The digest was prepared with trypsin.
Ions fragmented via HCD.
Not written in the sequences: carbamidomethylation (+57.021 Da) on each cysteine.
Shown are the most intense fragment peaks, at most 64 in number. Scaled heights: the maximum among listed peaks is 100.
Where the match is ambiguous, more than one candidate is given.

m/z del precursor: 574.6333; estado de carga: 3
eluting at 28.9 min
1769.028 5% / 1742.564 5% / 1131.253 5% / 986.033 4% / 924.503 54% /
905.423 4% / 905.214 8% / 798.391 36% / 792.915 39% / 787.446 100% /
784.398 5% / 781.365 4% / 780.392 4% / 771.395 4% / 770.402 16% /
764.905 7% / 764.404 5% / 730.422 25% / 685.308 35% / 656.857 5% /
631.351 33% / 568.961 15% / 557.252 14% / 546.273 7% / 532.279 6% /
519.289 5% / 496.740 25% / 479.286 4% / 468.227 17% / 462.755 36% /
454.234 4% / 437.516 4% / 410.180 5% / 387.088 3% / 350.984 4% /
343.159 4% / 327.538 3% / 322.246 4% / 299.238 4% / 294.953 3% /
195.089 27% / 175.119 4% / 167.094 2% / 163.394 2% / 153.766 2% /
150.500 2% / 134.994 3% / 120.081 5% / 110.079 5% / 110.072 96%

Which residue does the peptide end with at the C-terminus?
Arginine, written R.

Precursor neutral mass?
The calculation (m/z − 1.00728) × 3 returns 1720.878 Da.

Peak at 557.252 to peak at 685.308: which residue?
Gap 128.056: glutamine (Q), residue mass 128.059.

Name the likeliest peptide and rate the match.
HGNTFQIHGVSLQQR
Match probability: 0.99

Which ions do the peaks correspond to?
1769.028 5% none / 1742.564 5% none / 1131.253 5% none / 986.033 4% none / 924.503 54% y8 /
905.423 4% none / 905.214 8% none / 798.391 36% b7 / 792.915 39% y14(2+) / 787.446 100% y7 /
784.398 5% y14-NH3(2+) / 781.365 4% b7-NH3 / 780.392 4% b7-H2O / 771.395 4% none / 770.402 16% none /
764.905 7% y13(2+)+i / 764.404 5% y13(2+) / 730.422 25% y6 / 685.308 35% b6 / 656.857 5% y11(2+) /
631.351 33% y5 / 568.961 15% precursor-NH3(3+) / 557.252 14% b5 / 546.273 7% b10(2+) / 532.279 6% none /
519.289 5% y9(2+) / 496.740 25% b9(2+) / 479.286 4% none / 468.227 17% b8(2+) / 462.755 36% y8(2+) /
454.234 4% y8-NH3(2+) / 437.516 4% none / 410.180 5% b4 / 387.088 3% none / 350.984 4% none /
343.159 4% b6(2+) / 327.538 3% none / 322.246 4% none / 299.238 4% none / 294.953 3% none /
195.089 27% b2 / 175.119 4% y1 / 167.094 2% a2 / 163.394 2% none / 153.766 2% none /
150.500 2% none / 134.994 3% none / 120.081 5% imm(F) / 110.079 5% none / 110.072 96% imm(H)

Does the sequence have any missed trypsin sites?
No.

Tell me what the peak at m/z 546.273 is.
The peak at m/z 546.273 is the ion b10(2+), which here means the first 10 residues (HGNTFQIHGV), charge 2+.